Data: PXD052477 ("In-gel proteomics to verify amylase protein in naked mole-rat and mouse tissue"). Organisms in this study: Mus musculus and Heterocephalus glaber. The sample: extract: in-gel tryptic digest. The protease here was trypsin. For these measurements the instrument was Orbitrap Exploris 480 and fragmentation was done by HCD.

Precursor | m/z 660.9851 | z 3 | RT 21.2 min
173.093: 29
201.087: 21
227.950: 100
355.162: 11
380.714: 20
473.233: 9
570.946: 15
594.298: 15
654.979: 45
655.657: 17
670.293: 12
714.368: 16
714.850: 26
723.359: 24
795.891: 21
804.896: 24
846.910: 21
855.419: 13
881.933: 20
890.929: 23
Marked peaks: {"380.714": "y6^2+", "723.359": "y12^2+", "804.896": "y13^2+ +Y", "855.419": "y14^2+ +T", "890.929": "y15^2+ +A", "201.087": "b2 +EA", "795.891": "b14^2+", "714.850": "y12-NH3^2+", "846.910": "y14-NH3^2+", "881.933": "y15-H2O^2+", "355.162": "b4-H2O", "173.093": "a2", "654.979": "p-H2O^3+"}
Ranking:
1. EAATYALQEEDRGRESR (90%)
PTMs: none; Elemental formula: C80H129N27O32; Bonds covered: 6 of 16; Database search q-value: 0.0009; Stretches of unproven order: E1-A2, A6-D11, R12-R14, E15-R17